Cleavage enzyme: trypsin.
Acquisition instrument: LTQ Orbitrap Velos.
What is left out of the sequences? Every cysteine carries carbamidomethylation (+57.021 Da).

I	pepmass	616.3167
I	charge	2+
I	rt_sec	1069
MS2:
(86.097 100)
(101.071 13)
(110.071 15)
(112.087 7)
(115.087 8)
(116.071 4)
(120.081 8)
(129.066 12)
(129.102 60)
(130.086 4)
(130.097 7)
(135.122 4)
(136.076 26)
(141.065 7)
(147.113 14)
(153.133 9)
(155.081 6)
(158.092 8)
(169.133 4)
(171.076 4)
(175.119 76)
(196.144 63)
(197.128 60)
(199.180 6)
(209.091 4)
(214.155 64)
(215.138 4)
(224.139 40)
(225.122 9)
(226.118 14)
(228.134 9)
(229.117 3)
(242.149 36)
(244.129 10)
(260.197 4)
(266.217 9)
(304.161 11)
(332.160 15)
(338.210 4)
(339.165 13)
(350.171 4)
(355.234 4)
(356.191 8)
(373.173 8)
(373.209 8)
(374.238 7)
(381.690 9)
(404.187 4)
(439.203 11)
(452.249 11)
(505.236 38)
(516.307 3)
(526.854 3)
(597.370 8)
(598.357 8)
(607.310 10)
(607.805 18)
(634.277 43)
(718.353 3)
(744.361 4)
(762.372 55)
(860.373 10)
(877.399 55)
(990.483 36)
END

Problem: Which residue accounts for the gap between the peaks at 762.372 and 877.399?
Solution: The gap is 115.027, which matches aspartate (D), residue mass 115.027.

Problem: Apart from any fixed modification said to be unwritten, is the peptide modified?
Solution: No, there is none to report.

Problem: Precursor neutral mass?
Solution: Result 1230.619 Da; calc: (m/z − 1.00728) × 2.

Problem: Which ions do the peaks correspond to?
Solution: y1+ at 175.119 | y3+ at 404.187 | y4+ at 505.236 | y5+ at 634.277 | y6+ at 762.372 | y6++ at 381.690 | y7+ at 877.399 | y7++ at 439.203 | y8+ at 990.483 | b2+ at 242.149 | b3+ at 355.234 | b5+ at 598.357 | y1-NH3+ at 158.092 | y6-H2O+ at 744.361 | y6-NH3++ at 373.173 | y7-NH3+ at 860.373 | b2-H2O+ at 224.139 | b2-NH3+ at 225.122 | b3-NH3+ at 338.210 | b4-H2O+ at 452.249 | a1+ at 101.071 | a2+ at 214.155 | p-H2O++ at 607.310 | p-NH3++ at 607.805 | ID internal at 229.117 | DK internal at 244.129 | imm L/I at 86.097 | imm R-NH3 at 112.087

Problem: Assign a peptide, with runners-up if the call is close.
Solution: {"QLIDKETNDR": "near certain, 99%"}

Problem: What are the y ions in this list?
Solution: y1, y3, y4, y5, y6, y7 and y8.